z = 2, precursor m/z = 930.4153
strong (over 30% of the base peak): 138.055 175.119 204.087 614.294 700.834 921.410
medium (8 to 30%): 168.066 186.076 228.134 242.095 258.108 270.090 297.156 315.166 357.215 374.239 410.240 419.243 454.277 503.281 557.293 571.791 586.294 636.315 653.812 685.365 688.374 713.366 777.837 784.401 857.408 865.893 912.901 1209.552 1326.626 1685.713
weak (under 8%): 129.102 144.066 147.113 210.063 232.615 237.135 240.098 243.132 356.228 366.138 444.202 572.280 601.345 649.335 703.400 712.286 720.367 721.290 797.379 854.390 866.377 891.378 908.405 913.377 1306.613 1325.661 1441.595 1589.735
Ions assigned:
175.119 → y1
419.243 → y3
649.335 → y5
720.367 → y6
571.791 → y9++
636.315 → y10++
700.834 → y11++
865.893 → y14++
258.108 → b2
1441.595 → b12
721.290 → b12++
777.837 → b13++
1685.713 → b14
240.098 → b2-H2O
712.286 → b12-H2O++
921.410 → precursor-H2O++
Possible peptides:
#1 EQSDEEREHATELMR (high, 99%)
Theoretical neutral mass: 1858.8116 Da; Precursor mass error: +2.4 ppm; Intensity explained: 34%; Bonds covered: 10 of 14; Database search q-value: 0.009; Protein match: Ferritin (ftn-2, Q9TYS3); Taxon: Caenorhabditis elegans; Observed mass: 1858.816 Da

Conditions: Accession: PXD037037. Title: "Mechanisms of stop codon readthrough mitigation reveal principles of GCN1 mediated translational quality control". Species listed for the study: Caenorhabditis elegans and Homo sapiens. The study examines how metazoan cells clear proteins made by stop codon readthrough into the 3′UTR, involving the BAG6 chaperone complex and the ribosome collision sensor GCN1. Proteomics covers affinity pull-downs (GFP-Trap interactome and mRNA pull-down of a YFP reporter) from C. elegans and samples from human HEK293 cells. Enzyme used for proteolysis: trypsin. Fragmentation by HCD; spectra measured on Q Exactive HF.